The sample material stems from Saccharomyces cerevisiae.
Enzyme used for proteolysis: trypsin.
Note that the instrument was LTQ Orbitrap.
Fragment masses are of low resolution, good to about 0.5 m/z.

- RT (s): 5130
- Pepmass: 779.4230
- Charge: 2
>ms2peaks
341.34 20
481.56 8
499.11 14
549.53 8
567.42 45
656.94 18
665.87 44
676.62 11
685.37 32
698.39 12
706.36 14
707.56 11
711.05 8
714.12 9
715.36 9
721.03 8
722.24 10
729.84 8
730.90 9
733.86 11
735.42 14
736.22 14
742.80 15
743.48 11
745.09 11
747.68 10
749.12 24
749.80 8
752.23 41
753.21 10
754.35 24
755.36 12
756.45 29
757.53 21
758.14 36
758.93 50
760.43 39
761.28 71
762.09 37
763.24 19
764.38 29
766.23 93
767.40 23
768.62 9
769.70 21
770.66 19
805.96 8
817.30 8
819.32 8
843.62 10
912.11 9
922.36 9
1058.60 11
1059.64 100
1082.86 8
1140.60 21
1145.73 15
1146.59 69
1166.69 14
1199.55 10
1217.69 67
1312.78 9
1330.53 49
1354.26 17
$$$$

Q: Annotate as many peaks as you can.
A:
m/z 1059.64: y10
m/z 1146.59: y11
m/z 1217.69: y12
m/z 1330.53: y13
m/z 665.87: y13(2+)
m/z 341.34: b3
m/z 499.11: b5
m/z 1199.55: y12-18
m/z 1312.78: y13-18

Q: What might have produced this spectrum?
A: NIIASPLSAGFNYGK[Label:13C(6)]
Chance of being right: 99%

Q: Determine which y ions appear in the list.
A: y10, y11, y12 and y13.

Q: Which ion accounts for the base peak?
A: What appears at m/z 1059.64 is y10, namely the last 10 residues (PLSAGFNYGK), charge 1+.

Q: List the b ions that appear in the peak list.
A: b3 and b5.

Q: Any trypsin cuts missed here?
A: No site was missed.